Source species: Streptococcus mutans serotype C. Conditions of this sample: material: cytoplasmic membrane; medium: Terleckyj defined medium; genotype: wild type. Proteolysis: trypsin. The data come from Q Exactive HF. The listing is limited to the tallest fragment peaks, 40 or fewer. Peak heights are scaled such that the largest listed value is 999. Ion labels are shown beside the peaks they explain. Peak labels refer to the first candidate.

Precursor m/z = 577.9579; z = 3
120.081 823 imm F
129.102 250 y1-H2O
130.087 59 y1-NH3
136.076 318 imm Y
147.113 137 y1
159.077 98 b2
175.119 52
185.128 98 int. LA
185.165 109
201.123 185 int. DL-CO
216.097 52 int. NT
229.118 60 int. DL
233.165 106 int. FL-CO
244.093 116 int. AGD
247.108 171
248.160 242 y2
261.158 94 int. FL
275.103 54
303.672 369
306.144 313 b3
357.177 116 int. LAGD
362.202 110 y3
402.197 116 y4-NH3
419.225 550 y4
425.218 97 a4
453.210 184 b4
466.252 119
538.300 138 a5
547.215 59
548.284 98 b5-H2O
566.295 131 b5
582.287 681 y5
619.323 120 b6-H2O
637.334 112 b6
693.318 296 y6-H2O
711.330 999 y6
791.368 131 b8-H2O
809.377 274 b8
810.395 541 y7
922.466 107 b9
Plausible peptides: {"TGFFLAGDLVEYGNTK": "99%"}
Mods: none | Formula: C80H118N18O25 | Intensity explained: 89% | Bonds covered: 13 of 15 | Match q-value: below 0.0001 | Organism: Streptococcus mutans | Order not fixed by the main ion series: T1-G2, G7-D8